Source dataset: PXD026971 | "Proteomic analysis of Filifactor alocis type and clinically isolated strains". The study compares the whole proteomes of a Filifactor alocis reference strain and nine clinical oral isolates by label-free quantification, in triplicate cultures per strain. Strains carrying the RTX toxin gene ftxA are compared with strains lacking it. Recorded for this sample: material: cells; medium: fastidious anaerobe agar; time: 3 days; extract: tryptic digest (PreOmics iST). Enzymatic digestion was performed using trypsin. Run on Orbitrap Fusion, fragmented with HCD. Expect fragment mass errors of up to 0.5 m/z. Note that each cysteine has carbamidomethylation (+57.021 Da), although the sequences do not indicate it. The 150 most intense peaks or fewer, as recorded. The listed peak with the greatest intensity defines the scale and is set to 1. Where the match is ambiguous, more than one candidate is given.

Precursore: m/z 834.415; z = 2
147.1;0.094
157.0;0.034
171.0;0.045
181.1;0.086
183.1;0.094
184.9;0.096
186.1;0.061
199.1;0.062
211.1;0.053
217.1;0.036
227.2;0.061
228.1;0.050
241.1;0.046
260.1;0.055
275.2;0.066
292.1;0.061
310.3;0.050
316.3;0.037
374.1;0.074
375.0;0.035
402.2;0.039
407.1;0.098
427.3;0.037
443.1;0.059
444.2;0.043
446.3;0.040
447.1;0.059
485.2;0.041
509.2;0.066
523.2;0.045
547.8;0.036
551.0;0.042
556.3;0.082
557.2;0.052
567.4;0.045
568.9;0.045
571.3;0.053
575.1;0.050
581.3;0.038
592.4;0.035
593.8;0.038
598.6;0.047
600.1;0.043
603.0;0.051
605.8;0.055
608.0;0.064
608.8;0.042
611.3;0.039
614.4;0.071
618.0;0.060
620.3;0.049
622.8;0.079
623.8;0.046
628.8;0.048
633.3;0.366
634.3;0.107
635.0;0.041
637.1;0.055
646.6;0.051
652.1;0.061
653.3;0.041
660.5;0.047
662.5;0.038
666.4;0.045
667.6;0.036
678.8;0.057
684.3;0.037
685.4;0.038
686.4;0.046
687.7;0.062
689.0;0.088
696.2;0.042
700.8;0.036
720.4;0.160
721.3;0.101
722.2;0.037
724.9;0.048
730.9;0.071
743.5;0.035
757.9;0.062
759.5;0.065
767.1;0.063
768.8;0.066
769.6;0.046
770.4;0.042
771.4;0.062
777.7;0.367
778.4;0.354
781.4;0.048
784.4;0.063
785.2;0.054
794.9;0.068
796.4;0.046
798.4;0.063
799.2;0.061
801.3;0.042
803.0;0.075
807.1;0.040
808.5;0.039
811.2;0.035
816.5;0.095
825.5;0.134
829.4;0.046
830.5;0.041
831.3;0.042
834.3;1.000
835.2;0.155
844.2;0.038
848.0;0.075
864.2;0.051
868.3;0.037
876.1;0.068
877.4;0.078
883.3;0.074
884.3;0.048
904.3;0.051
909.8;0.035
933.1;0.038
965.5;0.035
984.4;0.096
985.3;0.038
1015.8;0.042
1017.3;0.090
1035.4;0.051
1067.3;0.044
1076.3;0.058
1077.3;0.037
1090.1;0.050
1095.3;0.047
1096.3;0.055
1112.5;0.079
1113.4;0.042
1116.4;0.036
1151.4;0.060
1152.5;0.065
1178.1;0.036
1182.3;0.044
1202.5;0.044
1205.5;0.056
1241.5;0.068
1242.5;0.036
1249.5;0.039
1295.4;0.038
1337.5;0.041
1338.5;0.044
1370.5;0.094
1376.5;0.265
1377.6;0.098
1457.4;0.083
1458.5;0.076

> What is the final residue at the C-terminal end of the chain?
Lysine (K).

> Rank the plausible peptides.
IPSEEQTSYPEFLK
Posterior probability: 0.99
Also possible: none

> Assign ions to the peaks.
777.7 (y13²⁺), 633.3 (y5), 720.4 (y12-H2O²⁺), 825.5 (parent-H2O²⁺), 634.3 (y5 isotope), 407.1 (y3), 984.4 (y8), 147.1 (y1), 183.1 (a2), 1370.5 (y11), 1017.3 (b9-H2O), 556.3 (b5), 1112.5 (y9), 883.3 (y7), 1241.5 (y10), 260.1 (y2), 211.1 (b2), 1035.4 (b9), 884.3 (y7 isotope), 796.4 (y6), 1113.4 (y9 isotope), 985.3 (y8 isotope), 684.3 (b6), 427.3 (b4), 1242.5 (y10 isotope)

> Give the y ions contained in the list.
y1, y2, y3, y5, y6, y7, y8, y9, y10, y11 and y13.

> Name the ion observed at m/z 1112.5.
m/z 1112.5 represents y9, namely the last 9 residues (QTSYPEFLK), charge 1+.

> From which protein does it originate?
Antioxidant, AhpC/TSA family (HMPREF0389_01080, D6GQV4), residues 246 to 259.